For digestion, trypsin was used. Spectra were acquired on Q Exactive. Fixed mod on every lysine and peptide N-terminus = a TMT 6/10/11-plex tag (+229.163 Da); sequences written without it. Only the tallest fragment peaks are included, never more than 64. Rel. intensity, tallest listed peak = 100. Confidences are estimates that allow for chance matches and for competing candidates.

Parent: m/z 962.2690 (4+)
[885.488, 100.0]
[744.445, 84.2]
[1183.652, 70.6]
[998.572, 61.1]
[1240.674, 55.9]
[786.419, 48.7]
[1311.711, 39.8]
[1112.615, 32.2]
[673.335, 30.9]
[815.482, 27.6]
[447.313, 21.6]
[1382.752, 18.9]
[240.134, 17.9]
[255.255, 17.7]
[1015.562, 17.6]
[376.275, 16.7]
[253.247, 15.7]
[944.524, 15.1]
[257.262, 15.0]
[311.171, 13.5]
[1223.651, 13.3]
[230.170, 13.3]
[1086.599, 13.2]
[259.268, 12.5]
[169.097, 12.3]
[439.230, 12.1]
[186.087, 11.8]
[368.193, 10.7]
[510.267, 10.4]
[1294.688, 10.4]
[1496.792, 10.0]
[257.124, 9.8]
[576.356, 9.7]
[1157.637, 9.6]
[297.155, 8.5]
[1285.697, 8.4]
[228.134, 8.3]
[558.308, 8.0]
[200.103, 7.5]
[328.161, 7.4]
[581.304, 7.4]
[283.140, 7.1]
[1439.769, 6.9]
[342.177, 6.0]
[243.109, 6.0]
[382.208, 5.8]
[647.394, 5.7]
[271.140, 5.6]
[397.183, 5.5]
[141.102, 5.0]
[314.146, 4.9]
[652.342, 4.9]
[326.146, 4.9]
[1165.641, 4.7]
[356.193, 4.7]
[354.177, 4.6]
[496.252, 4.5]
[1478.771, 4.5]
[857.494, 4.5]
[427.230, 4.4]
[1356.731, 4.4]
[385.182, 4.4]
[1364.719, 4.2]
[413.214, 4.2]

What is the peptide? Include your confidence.
  NVDDLVLNAGAAGGAAVVSAGGAAPAAAGAAAAEAPAEAK, probability 99%

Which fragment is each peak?
| m/z | ion |
|---|---|
| 141.102 | AP-CO internal |
| 169.097 | AP internal |
| 186.087 | NA internal |
| 200.103 | AGA internal |
| 228.134 | LN internal |
| 230.170 | whole tag |
| 240.134 | AAP internal |
| 243.109 | NAG internal |
| 257.124 | GAAG internal |
| 271.140 | AGAA internal |
| 297.155 | GAAP internal |
| 311.171 | AAPA internal |
| 314.146 | NAGA internal |
| 356.193 | LNAG internal |
| 368.193 | PAAAG internal |
| 376.275 | y1+ |
| 439.230 | PAAAGA internal |
| 447.313 | y2+ |
| 558.308 | b3+ |
| 576.356 | y3+ |
| 647.394 | y4+ |
| 673.335 | b4+ |
| 744.445 | y5+ |
| 786.419 | b5+ |
| 815.482 | y6+ |
| 857.494 | a6+ |
| 885.488 | b6+ |
| 944.524 | y7+ |
| 998.572 | b7+ |
| 1015.562 | y8+ |
| 1086.599 | y9+ |
| 1112.615 | b8+ |
| 1157.637 | y10+ |
| 1165.641 | b9-H2O+ |
| 1183.652 | b9+ |
| 1223.651 | b10-NH3+ |
| 1240.674 | b10+ |
| 1285.697 | y12+ |
| 1294.688 | b11-NH3+ |
| 1311.711 | b11+ |
| 1356.731 | y13+ |
| 1382.752 | b12+ |
| 1439.769 | b13+ |
| 1478.771 | b14-H2O+ |
| 1496.792 | b14+ |